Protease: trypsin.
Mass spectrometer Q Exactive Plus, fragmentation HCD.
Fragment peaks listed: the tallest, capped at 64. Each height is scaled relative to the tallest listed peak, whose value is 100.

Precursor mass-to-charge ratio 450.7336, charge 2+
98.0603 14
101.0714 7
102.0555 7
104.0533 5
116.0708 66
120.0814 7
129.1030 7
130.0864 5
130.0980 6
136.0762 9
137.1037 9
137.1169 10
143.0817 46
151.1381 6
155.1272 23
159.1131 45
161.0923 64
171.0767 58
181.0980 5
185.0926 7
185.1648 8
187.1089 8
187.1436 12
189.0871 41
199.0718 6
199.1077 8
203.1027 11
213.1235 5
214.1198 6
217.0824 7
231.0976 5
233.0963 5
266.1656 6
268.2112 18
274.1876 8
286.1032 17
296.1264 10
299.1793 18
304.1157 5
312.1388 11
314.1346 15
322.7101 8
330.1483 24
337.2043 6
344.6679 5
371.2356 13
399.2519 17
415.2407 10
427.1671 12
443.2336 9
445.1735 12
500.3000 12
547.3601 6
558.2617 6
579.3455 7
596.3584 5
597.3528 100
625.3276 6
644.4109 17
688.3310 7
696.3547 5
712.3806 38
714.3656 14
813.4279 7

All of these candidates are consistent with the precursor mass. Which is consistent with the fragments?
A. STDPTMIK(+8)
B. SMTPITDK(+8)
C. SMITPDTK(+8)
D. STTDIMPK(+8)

A fits best.

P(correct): 0.99
Peak assignments:
  155.1272 y(1)
  268.2112 y(2)
  399.2519 y(3)
  500.3000 y(4)
  597.3528 y(5)
  299.1793 y(5)++
  712.3806 y(6)
  813.4279 y(7)
  189.0871 b(2)
  304.1157 b(3)
  137.1169 y(1)-H2O
  579.3455 y(5)-H2O
  171.0767 b(2)-H2O
  286.1032 b(3)-H2O
  161.0923 a(2)
  181.0980 int. PT-H2O
  199.0718 int. TD-H2O
  199.1077 int. PT
  217.0824 int. TD
  233.0963 int. TM
  296.1264 int. TDP-H2O
  312.1388 int. PTM-H2O
  314.1346 int. TDP
  330.1483 int. PTM
  443.2336 int. PTMI
  445.1735 int. DPTM
  104.0533 immonium M